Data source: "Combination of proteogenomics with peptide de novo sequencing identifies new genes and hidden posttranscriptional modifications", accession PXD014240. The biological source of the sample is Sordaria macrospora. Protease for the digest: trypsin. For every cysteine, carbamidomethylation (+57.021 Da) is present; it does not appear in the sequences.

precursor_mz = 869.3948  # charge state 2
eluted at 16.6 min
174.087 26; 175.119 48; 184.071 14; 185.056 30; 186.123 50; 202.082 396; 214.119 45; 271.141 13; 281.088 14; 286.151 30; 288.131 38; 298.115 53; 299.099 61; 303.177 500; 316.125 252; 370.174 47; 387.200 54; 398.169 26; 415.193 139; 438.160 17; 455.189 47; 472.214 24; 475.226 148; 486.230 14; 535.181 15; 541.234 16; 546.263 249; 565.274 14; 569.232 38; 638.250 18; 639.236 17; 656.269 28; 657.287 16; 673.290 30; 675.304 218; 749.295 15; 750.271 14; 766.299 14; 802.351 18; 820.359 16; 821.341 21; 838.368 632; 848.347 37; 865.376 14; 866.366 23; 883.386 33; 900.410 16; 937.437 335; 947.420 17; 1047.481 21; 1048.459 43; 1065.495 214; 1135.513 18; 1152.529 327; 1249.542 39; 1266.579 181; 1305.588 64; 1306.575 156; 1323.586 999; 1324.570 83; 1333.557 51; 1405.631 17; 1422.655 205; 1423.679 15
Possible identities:
1. NSNVGNSQVYEAGDQR | high
PTMs: none
Mass error: +2.1 ppm
Explained intensity: 92%
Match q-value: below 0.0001
From protein: Uncharacterized protein (SMACR_05766, A0A8S8ZQQ4)
Position in protein: 31-46
Species: Sordaria macrospora
Neutral mass: 1736.775 Da
Peptide ends: one end was not made by the enzyme
Order taken from the database: N1-S2, G13-D14
Explained peaks: 174.09 a2, 175.12 y1, 184.07 b2-H2O, 185.06 b2-NH3, 186.12 internal-NV-CO, 202.08 b2, 214.12 internal-NV, 271.14 internal-NVG, 286.15 y2-NH3, 288.13 a3, 298.12 b3-H2O, 299.10 b3-NH3, 303.18 y2, 316.13 b3, 387.20 a4, 398.17 b4-NH3, 415.19 b4, 455.19 b5-NH3, 472.21 b5, 475.23 y4, 546.26 y5, 569.23 b6-NH3, 656.27 b7-NH3, 673.29 b7, 675.30 y6, 820.36 y7-H2O, 821.34 y7-NH3, 838.37 y7, 883.39 b9-NH3, 900.41 b9, 937.44 y8, 1047.48 y9-H2O, 1048.46 y9-NH3, 1065.50 y9, 1152.53 y10, 1249.54 y11-NH3, 1266.58 y11, 1305.59 y12-H2O, 1306.58 y12-NH3, 1323.59 y12, 1405.63 y13-NH3, 1422.66 y13